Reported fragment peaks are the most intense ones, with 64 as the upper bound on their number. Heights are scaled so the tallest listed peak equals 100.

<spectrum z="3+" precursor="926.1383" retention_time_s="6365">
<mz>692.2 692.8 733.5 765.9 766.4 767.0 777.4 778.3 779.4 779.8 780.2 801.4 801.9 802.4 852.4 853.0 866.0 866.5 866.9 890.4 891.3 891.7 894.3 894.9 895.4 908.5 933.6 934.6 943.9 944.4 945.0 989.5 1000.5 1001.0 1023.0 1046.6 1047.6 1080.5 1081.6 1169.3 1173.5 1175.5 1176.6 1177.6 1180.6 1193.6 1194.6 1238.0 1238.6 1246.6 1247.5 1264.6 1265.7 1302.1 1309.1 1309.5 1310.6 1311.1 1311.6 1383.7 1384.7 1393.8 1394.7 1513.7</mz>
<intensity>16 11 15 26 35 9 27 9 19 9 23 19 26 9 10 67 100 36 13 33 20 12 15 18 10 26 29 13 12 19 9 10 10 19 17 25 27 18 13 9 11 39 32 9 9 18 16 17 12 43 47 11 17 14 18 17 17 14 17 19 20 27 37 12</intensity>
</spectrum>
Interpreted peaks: y6 (777.4); y7 +L (890.4); y8 +V (989.5); y9 +G (1046.6); y10 +E (1175.5); y11 +A (1246.6); y12 +H (1383.7); y12++ (692.8); y18++ (1023.0); b4 (733.5); b6 +AE (933.6); b8 +FL (1193.6); b9 +A (1264.6); b10 +E (1393.8); b11++ +H (765.9); b12++ +A (801.4); b13++ +E (866.0); b15++ +GV (943.9); b16++ +L (1000.5); b21++ (1302.1); y6 isotope (778.3); y7 isotope (891.3); b6 isotope (934.6); y10 isotope (1176.6); b8 isotope (1194.6); y12 isotope (1384.7)
First choice: [+304.2071]-LLSDAEFLAEHAEGVLSEEEQR
Conf.: almost certain
Molecular formula: C114[13C]7H191N29[15N]2O43
Theoretical neutral mass: 2775.3888 Da
Precursor error: +1.6 ppm
Matched intensity: 46%
Cleavages seen: 12 of 21

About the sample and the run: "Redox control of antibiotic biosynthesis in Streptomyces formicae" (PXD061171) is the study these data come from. The biological material was derived from Streptomyces formicae. Sample details: material: whole-cell biomass; medium: SFM agar; time: 5 days growth. Proteins were subjected to digestion with trypsin. Data were collected with CID fragmentation on Orbitrap Eclipse. Expect fragment mass errors of up to 0.5 m/z.